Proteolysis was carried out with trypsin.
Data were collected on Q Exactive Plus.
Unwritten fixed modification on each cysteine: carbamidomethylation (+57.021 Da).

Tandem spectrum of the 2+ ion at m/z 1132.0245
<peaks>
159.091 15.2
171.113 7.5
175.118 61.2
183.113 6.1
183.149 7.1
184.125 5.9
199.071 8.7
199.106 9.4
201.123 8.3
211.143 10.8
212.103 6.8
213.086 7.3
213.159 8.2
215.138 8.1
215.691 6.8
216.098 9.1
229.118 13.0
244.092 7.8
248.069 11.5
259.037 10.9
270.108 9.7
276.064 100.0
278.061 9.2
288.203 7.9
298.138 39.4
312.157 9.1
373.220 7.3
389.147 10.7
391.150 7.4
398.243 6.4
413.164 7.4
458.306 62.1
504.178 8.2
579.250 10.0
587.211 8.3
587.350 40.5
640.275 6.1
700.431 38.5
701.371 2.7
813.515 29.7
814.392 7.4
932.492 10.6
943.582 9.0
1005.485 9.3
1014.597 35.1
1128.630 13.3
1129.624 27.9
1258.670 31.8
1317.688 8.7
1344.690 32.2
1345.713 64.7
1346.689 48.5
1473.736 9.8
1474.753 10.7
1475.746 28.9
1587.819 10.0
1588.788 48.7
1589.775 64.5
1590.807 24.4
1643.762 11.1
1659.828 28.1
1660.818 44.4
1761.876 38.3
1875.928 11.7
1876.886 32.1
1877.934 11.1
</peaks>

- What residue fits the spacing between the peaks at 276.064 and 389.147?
  The spacing comes out at 113.083. That corresponds to leucine or isoleucine (L/I), residue mass 113.084.

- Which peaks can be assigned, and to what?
  276.064 b(2); 458.306 y(4); 175.118 y(1); 587.350 y(5); 700.431 y(6); 1344.690 y(12); 813.515 y(7); 1128.630 y(10); 248.069 a(2); 389.147 b(3); 1473.736 y(13); 587.211 b(5)-18; 504.178 b(4); 288.203 y(2)

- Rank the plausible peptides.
  DCIDTANESEDAEIIEGLLR, firm

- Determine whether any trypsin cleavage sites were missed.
  Zero.

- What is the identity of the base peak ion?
  The peak at m/z 276.064 is the ion b(2), which here means the first 2 residues (DC), charge 1+.

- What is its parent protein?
  Clathrin heavy chain (PTTT1_LOCUS16093, A0A8J9S6R4), residues 67 to 86.

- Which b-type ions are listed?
  b2, b3 and b4.